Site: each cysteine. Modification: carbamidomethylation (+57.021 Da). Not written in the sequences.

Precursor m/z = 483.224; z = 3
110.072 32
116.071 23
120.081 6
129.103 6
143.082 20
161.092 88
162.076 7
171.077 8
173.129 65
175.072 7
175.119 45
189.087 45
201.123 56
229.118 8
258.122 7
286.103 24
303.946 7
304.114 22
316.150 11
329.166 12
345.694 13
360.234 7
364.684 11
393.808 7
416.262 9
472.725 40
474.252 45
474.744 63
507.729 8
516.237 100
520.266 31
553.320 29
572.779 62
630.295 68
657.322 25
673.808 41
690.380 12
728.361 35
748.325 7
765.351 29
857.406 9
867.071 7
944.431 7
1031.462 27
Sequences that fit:
  TSDLSSEAHCGKR, probability 0.99
Elemental formula: C56H94N20O23S | Bonds covered: 11 of 12 | Measured neutral mass: 1446.650 Da | Order taken from the database: G11-K12
Marked peaks:
110.072 32 Imm-H
116.071 23 unknown
120.081 6 unknown
129.103 6 unknown
143.082 20 unknown
161.092 88 a2
162.076 7 unknown
171.077 8 b2-H2O
173.129 65 int. LS-CO
175.072 7 int. SS
175.119 45 y1
189.087 45 b2
201.123 56 int. LS
229.118 8 int. DL
258.122 7 unknown
286.103 24 b3-H2O
303.946 7 unknown
304.114 22 b3
316.150 11 int. SDL
329.166 12 y5^2
345.694 13 unknown
360.234 7 y3
364.684 11 y6^2
393.808 7 unknown
416.262 9 unknown
472.725 40 y8^2
474.252 45 unknown
474.744 63 unknown
507.729 8 y9-NH3^2
516.237 100 y9^2
520.266 31 y4
553.320 29 unknown
572.779 62 y10^2
630.295 68 y11^2
657.322 25 y5
673.808 41 y12^2
690.380 12 unknown
728.361 35 y6
748.325 7 unknown
765.351 29 unknown
857.406 9 y7
867.071 7 unknown
944.431 7 y8
1031.462 27 y9

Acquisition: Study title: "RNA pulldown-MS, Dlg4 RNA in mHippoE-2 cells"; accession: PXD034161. Biological source: Mus musculus. Conditions of this sample: strain: mHippoE-2; material: hippocampal cell line lysate; extract: RNA pulldown, streptavidin-agarose, biotin elution. The proteins were cleaved with trypsin. Measured on Q Exactive HF.